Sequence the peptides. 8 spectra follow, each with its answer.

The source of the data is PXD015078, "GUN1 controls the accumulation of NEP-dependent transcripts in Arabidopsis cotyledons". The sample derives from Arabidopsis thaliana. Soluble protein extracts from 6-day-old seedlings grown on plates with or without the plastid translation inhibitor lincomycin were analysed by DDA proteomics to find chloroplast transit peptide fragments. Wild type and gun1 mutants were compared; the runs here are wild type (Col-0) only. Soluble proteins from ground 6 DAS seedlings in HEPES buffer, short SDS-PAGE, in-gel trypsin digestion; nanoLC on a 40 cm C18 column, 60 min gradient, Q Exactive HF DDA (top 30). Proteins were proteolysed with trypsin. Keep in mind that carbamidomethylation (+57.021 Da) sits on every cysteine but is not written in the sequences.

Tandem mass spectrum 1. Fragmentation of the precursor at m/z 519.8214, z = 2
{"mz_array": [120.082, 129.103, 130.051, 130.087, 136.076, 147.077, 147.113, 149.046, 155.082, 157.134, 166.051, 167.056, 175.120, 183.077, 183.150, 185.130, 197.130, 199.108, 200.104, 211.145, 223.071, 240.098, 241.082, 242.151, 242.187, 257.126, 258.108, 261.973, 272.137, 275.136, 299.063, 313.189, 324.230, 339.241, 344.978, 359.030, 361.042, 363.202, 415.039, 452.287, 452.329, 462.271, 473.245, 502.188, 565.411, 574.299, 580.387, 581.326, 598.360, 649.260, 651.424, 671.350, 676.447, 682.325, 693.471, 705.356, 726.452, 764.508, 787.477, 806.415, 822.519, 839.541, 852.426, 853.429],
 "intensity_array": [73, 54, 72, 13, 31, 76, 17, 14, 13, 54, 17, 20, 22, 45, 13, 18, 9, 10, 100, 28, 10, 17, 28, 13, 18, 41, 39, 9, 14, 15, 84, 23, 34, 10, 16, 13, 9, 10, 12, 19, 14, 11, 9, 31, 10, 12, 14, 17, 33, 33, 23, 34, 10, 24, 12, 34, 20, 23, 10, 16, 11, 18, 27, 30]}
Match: AQLKPLLQQ, probability 99%
Calculated mass: 1037.6233 Da
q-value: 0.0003
Peak labels:
130.051	y1-NH3
147.077	y1
183.077	b2-NH3
200.104	b2
257.126	y2-H2O
258.108	y2-NH3
275.136	y2
313.189	b3
324.230	internal PLL
339.241	internal LKP
452.287	internal PLLQ
452.329	internal LKPL
598.360	y5
651.424	b6
726.452	y6
764.508	b7
822.519	y7-NH3
839.541	y7

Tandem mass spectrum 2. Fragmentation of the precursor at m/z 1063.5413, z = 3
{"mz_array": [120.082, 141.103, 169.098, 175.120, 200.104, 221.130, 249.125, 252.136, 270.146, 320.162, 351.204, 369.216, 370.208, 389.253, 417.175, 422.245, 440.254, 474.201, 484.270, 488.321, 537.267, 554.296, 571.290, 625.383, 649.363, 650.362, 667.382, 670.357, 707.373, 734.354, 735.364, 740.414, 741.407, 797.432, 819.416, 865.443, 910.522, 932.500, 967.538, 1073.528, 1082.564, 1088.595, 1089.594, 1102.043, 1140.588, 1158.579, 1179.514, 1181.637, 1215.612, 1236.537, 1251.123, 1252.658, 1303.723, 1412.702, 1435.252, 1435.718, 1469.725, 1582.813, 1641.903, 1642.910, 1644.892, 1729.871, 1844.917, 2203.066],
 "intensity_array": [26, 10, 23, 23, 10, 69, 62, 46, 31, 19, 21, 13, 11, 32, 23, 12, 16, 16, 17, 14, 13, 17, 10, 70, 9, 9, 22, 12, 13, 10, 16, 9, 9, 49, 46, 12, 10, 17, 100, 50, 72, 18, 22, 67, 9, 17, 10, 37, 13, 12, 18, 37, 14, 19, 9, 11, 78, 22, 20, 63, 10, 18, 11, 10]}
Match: TFAPATVANLGPGFDFLGCAVDGLGDHVTLR, probability 99%
Calculated mass: 3187.5761 Da
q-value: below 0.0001
Peak labels:
120.082	imm. F
141.103	internal AP-CO
169.098	internal AP
175.120	y1
221.130	a2
249.125	b2
252.136	internal PAT-H2O
270.146	internal PAT
320.162	b3
369.216	internal PATV
389.253	y3
440.254	internal PATVA
484.270	y9++
488.321	y4
554.296	internal PATVAN
571.290	b6-H2O
625.383	y5
670.357	b7-H2O
735.364	y14++
740.414	y6
741.407	b8-H2O
797.432	y7
865.443	y16++
910.522	y8
967.538	y9
1073.528	y20++
1082.564	y10
1102.043	y21++
1158.579	y22++
1181.637	y11
1215.612	y23++
1251.123	y24++
1252.658	y12
1412.702	y13
1469.725	y14
1582.813	y15
1729.871	y16
1844.917	y17
2203.066	y21

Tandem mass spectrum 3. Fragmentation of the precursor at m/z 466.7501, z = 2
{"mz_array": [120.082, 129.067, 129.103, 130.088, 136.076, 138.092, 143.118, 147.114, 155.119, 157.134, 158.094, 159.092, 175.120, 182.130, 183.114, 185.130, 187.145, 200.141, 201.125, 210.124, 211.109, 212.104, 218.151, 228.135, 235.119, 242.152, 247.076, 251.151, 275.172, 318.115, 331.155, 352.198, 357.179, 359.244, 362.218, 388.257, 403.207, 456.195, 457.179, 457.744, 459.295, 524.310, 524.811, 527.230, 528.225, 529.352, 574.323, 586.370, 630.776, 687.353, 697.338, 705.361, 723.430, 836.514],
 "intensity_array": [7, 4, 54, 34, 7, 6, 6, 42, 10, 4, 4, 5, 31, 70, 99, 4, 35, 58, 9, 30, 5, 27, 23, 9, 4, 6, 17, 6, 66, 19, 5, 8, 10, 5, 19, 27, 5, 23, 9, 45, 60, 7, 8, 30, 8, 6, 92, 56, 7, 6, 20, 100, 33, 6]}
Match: QVMDALGAK, probability 99%
Calculated mass: 931.4797 Da
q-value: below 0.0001
Organism: Arabidopsis thaliana
Peak labels:
129.067	internal GA
129.103	y1-H2O
130.088	y1-NH3
147.114	y1
157.134	internal AL-CO
185.130	internal AL
200.141	a2
201.125	y2-NH3
210.124	b2-H2O
211.109	b2-NH3
218.151	y2
228.135	b2
242.152	internal ALG
247.076	internal MD
275.172	y3
318.115	internal MDA
357.179	internal DALG
388.257	y4
456.195	b4-H2O
457.179	b4-NH3
457.744	precursor-H2O++
459.295	y5
527.230	b5-H2O
574.323	y6
687.353	y7-H2O
697.338	b7-H2O
705.361	y7

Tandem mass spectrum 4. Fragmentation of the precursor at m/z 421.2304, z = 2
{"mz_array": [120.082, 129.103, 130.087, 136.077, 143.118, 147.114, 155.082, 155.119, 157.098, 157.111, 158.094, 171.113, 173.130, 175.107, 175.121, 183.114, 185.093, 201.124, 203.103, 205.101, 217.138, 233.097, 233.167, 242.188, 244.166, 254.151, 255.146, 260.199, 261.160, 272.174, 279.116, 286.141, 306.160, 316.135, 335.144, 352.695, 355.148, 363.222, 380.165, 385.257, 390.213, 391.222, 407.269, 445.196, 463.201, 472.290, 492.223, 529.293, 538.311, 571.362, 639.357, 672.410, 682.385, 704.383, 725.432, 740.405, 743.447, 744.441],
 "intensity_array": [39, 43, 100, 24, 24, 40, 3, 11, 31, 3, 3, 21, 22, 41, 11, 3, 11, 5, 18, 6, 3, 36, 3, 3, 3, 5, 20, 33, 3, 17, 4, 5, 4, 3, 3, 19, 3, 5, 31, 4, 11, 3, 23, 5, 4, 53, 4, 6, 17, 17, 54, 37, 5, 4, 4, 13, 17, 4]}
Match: TTTMFLK, probability 99%
Calculated mass: 840.4415 Da
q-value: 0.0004
Peak labels:
120.082	imm. F
129.103	y1-H2O
130.087	y1-NH3
147.114	y1
175.107	a2
185.093	b2-H2O
203.103	b2
205.101	internal TM-CO
233.097	internal TM
233.167	internal FL-CO
242.188	y2-H2O
260.199	y2
261.160	internal FL
279.116	internal MF
286.141	b3-H2O
380.165	internal TMF
407.269	y3
538.311	y4
639.357	y5
740.405	y6

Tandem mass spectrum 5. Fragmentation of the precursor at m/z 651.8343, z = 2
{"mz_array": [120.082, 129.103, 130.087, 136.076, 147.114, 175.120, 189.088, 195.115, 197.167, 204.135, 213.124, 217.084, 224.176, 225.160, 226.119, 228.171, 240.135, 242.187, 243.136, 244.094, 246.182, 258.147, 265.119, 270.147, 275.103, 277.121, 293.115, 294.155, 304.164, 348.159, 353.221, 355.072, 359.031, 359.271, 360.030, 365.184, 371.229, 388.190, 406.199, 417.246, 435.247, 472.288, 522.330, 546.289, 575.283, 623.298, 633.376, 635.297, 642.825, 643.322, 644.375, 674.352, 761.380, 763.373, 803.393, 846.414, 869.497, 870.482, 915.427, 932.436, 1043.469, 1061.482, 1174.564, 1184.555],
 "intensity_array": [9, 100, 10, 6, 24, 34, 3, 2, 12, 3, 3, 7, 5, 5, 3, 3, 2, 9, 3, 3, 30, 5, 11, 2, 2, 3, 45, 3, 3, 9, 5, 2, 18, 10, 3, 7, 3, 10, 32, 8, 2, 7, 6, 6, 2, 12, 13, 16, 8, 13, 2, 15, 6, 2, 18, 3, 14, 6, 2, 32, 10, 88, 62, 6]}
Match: KLEEEQELER, probability 99%
Calculated mass: 1301.6463 Da
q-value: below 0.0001
Peak labels:
175.120	y1
224.176	b2-H2O
225.160	b2-NH3
242.187	b2
243.136	internal LE
304.164	y2
353.221	b3-H2O
371.229	b3
417.246	y3
546.289	y4
642.825	precursor-H2O++
643.322	precursor-NH3++
674.352	y5
803.393	y6
932.436	y7
1043.469	y8-H2O
1061.482	y8
1174.564	y9

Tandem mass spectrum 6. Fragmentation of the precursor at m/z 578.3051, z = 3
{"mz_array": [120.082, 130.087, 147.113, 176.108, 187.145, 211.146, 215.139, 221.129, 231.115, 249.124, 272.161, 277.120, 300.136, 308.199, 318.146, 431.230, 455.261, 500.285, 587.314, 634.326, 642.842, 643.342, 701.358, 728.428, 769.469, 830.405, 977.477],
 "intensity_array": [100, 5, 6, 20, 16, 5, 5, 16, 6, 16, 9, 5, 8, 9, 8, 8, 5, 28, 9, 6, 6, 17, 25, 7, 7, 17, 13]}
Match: FTSLPPLFENSPNAAK, probability 99%
Calculated mass: 1731.8832 Da
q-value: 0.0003
Peak labels:
120.082	imm. F
130.087	y1-NH3
147.113	y1
211.146	internal LP
221.129	a2
231.115	b2-H2O
249.124	b2
272.161	y3-NH3
277.120	internal FE
308.199	internal LPP
318.146	b3-H2O
431.230	b4-H2O
500.285	y5
587.314	y6
634.326	y12-NH3++
642.842	y12++
643.342	b6
701.358	y7
830.405	y8
977.477	y9

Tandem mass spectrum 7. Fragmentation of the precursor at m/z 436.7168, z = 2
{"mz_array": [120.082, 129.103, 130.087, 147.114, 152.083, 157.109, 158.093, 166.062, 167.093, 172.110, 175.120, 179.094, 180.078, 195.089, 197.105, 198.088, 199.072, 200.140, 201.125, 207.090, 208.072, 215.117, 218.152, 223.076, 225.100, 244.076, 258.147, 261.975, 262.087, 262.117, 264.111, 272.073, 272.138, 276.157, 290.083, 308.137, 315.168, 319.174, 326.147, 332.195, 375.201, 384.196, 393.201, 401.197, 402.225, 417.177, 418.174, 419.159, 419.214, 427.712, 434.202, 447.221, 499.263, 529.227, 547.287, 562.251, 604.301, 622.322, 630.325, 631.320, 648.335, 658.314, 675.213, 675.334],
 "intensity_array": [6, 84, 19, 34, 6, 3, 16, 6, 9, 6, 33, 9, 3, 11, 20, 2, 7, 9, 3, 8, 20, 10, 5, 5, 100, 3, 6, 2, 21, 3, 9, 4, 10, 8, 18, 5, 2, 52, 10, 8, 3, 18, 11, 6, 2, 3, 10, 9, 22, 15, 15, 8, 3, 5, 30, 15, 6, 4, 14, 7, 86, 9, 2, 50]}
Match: SHTIDSGR, probability 99%
Calculated mass: 871.4148 Da
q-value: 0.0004
Organism: Arabidopsis thaliana
Peak labels:
157.109	y1-H2O
158.093	y1-NH3
175.120	y1
197.105	a2
207.090	b2-H2O
215.117	y2-NH3
225.100	b2
308.137	b3-H2O
319.174	y3
326.147	b3
384.196	y7-H2O++
393.201	y7++
417.177	y4-NH3
427.712	precursor-H2O++
434.202	y4
547.287	y5
630.325	y6-H2O
648.335	y6

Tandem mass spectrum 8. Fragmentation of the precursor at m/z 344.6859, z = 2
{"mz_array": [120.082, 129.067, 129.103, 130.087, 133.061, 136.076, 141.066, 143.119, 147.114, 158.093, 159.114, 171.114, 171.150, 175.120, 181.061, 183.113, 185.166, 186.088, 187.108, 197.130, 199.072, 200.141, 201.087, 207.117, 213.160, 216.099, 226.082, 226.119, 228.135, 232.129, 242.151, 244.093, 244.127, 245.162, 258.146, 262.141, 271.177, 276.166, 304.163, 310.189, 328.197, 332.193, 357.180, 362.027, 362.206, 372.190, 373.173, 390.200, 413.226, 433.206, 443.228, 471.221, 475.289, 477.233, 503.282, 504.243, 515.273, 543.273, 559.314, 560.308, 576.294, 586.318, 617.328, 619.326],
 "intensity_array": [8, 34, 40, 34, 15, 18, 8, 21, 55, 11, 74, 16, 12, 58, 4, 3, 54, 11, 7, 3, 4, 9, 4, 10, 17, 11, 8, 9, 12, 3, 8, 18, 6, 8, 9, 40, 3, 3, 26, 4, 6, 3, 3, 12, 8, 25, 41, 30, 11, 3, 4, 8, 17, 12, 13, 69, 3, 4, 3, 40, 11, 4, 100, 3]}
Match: AGGLQDK, probability 99%
Calculated mass: 687.3552 Da
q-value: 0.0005
Peak labels:
129.067	b2
129.103	y1-H2O
130.087	y1-NH3
147.114	y1
158.093	a3
186.088	b3
228.135	internal GGL
244.127	y2-H2O
262.141	y2
357.180	internal LQD
372.190	y3-H2O
373.173	y3-NH3
390.200	y3
503.282	y4
543.273	y5-NH3
560.308	y5
617.328	y6